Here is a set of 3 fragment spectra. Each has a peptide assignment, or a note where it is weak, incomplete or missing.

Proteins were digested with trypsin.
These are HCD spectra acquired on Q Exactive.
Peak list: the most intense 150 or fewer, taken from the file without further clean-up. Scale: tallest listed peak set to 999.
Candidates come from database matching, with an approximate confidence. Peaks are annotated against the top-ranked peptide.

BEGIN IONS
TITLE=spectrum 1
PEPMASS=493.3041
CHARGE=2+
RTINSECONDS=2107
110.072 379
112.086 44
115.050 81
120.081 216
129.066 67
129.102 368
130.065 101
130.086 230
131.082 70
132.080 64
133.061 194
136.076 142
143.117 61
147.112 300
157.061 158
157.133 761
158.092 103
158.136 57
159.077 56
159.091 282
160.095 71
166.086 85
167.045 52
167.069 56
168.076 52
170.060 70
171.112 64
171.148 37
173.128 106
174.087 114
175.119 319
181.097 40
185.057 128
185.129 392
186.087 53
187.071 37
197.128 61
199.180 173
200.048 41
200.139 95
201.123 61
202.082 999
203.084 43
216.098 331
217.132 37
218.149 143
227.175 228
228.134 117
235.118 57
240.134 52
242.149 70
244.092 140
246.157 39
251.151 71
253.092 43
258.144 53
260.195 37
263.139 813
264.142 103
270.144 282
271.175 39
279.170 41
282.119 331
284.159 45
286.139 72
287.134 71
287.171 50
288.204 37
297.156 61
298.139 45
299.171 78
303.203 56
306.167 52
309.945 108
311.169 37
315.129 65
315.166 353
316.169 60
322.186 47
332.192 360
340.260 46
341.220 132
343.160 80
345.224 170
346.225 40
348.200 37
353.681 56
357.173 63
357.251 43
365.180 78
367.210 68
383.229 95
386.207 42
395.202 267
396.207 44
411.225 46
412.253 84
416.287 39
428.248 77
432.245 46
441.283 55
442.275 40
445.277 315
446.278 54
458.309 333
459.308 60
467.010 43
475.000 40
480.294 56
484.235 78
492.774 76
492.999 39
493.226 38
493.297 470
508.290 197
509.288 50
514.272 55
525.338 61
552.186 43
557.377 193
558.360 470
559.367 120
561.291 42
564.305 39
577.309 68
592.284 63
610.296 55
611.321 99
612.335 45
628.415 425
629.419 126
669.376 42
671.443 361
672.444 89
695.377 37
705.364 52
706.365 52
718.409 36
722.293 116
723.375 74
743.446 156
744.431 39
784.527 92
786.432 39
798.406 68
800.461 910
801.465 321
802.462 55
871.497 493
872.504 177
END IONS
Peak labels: 147.112 = y1 +K, 218.149 = y2 +A, 332.192 = y3 +N, 445.277 = y4 +I, 558.360 = y5 +I, 671.443 = y6 +L, 784.527 = y7 +I, 202.082 = b2 +SN, 315.166 = b3 +I, 428.248 = b4 +L, 129.102 = y1-H2O, 130.086 = y1-NH3, 200.139 = y2-H2O, 201.123 = y2-NH3, 185.057 = b2-NH3, 297.156 = b3-H2O, 298.139 = b3-NH3, 411.225 = b4-NH3, 174.087 = a2, 287.171 = a3, 299.171 = internal INA, 340.260 = internal ILI, 341.220 = internal NIL, 412.253 = internal IINA, 203.084 = b2 isotope, 316.169 = b3 isotope, 446.278 = y4 isotope, 559.367 = y5 isotope, 672.444 = y6 isotope
Suggested sequence: SNILIINAK
Reliability: 0.99

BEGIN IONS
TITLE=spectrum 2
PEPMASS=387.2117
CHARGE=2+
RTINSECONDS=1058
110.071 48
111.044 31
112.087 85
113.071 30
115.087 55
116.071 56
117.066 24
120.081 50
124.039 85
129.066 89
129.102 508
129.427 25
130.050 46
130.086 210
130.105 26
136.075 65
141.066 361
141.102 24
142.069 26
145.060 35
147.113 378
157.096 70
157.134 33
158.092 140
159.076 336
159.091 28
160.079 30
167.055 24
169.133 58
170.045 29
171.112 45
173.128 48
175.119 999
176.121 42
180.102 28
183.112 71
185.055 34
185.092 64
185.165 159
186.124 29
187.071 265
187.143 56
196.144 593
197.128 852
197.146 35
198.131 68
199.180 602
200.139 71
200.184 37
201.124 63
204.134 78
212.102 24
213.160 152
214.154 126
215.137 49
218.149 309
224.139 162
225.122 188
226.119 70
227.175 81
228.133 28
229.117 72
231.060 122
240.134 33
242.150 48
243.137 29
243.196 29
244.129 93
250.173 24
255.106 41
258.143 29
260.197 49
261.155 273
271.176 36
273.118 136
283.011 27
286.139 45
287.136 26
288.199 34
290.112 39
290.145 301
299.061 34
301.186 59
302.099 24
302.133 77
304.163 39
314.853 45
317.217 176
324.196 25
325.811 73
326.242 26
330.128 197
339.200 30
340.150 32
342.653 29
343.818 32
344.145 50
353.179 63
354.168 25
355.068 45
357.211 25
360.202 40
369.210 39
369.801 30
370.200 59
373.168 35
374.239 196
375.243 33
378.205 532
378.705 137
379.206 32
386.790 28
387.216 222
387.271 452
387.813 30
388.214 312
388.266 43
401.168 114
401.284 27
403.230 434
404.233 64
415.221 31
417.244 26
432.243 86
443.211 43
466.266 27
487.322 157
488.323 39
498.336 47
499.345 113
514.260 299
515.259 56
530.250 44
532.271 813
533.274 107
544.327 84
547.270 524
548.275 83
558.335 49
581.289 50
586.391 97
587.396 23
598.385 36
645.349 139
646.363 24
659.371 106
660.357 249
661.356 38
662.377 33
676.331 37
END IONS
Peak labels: no assignments
Suggested sequence: no confident match

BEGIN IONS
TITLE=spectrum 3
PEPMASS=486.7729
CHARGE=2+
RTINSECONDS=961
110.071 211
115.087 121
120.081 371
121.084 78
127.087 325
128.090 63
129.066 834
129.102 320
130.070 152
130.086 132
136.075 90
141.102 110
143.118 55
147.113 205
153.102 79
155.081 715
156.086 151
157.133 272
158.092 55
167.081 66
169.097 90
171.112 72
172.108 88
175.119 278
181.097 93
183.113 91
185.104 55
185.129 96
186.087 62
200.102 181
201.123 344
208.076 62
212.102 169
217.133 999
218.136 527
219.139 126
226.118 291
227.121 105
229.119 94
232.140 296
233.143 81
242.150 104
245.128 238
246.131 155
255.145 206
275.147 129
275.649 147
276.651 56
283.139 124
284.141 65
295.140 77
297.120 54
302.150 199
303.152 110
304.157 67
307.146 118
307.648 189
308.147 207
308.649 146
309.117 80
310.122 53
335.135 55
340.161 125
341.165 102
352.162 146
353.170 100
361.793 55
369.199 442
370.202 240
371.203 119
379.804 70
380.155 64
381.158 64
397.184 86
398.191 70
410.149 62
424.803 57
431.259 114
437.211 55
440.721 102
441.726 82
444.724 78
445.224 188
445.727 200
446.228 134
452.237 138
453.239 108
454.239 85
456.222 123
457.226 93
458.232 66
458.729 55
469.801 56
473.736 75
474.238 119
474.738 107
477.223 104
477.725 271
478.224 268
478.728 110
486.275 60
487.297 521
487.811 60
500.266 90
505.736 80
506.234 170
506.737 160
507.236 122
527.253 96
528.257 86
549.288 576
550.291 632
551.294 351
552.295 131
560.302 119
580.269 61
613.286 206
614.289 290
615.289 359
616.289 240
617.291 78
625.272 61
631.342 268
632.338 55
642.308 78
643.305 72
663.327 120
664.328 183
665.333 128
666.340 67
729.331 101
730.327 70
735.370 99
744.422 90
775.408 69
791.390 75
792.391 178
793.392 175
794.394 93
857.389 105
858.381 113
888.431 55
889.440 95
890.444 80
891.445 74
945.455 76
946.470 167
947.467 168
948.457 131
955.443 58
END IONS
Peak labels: 147.113 = y1 +K, 431.259 = y4 +GQV, 560.302 = y5 +E, 631.342 = y6 +A, 744.422 = y7 +I, 229.119 = b2 +EV, 129.102 = y1-H2O, 130.086 = y1-NH3, 201.123 = a2
Suggested sequence: EVIAEGQVK
Reliability: 0.80